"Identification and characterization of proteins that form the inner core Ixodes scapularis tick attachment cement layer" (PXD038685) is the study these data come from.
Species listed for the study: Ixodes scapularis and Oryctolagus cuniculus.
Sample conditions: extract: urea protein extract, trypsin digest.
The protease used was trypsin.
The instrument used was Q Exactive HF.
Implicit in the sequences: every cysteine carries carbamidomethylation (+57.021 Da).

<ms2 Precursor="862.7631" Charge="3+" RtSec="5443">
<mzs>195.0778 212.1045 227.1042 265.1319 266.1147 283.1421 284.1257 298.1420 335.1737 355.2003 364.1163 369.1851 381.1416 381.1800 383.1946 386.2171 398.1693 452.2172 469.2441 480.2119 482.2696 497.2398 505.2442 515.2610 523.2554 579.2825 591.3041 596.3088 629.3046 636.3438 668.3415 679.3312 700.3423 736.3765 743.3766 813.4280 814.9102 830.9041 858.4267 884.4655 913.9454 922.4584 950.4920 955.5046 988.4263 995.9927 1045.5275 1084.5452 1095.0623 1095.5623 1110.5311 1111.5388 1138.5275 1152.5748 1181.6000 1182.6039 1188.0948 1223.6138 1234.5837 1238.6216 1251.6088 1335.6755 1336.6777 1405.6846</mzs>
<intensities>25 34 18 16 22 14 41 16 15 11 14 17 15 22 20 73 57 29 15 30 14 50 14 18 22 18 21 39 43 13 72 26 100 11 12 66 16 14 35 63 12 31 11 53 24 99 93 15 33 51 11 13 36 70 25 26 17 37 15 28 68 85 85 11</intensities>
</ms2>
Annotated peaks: none
Peptide call: none found
Precursor neutral mass: 2585.267 Da